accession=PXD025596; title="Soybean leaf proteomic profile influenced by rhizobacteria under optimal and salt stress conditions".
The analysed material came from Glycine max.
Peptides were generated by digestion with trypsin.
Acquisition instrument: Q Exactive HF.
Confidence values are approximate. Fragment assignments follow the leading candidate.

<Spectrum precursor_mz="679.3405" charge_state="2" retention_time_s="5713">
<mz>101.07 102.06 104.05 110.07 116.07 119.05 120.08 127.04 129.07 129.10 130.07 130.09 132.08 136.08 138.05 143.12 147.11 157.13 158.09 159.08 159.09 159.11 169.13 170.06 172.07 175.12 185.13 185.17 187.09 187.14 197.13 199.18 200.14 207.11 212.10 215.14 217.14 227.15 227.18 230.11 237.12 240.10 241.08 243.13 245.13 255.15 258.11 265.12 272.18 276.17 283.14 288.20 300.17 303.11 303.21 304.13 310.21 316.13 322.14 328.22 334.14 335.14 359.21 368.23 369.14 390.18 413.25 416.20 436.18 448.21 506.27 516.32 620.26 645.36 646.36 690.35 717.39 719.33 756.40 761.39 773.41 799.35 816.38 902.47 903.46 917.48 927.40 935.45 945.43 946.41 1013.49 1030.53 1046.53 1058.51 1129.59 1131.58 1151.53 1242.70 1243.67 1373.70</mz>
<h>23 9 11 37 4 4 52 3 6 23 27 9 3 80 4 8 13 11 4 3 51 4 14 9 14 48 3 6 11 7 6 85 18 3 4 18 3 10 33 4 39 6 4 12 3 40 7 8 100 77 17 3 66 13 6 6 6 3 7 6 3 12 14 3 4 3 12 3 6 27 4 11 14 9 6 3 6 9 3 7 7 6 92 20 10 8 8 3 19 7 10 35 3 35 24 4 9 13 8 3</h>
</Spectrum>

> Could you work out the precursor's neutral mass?
1356.666 Da, where the mass equals 2 times (m/z − 1.00728).

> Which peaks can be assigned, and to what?
imm(E) 102.06, y1-NH3 158.09, imm(W) 159.09, y1 175.12, a2 272.18, y2 276.17, b2 300.17, b3 413.25, y4 448.21, y6 620.26, y7 719.33, y8-NH3 799.35, y8 816.38, y9 945.43, y10 1058.51

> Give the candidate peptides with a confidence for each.
1) WLLEPVGDGDTR: 0.99
Apparently also in the isolation window: LLTYGNMLVQEQENVKR, charge 3, m/z 679.03; its peaks: b2 227.18, y2 303.21, b3 328.22, y4 516.32, y5 645.36, y7 902.47, y8 1030.53, y9 1129.59